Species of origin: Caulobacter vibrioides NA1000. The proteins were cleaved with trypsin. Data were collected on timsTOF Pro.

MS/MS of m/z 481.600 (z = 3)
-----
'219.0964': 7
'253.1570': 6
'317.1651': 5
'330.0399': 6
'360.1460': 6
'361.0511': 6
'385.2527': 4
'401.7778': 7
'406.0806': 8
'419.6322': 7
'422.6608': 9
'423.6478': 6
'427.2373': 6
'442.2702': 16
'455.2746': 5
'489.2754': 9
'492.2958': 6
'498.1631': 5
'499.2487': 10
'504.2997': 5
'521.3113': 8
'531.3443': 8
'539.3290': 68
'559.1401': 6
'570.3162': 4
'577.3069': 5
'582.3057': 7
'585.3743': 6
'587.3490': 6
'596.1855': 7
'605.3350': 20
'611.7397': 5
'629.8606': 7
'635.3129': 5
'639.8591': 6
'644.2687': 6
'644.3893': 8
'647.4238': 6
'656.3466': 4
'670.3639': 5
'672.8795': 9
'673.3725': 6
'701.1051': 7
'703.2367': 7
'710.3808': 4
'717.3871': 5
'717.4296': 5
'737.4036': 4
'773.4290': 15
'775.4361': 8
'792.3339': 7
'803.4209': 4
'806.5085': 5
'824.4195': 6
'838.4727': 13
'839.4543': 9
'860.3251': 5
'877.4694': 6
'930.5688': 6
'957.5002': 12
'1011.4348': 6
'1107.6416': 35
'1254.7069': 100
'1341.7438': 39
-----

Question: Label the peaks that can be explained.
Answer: 385.2527 [y3] | 442.2702 [y4] | 489.2754 [y9-NH3^2] | 539.3290 [y5] | 605.3350 [b5] | 670.3639 [y6] | 773.4290 [b7] | 838.4727 [y8] | 1107.6416 [y10] | 1254.7069 [y11] | 1341.7438 [y12]

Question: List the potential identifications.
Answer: TSFLRPAMPGPLR (0.99)

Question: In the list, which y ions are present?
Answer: y3, y4, y5, y6, y8, y10, y11 and y12.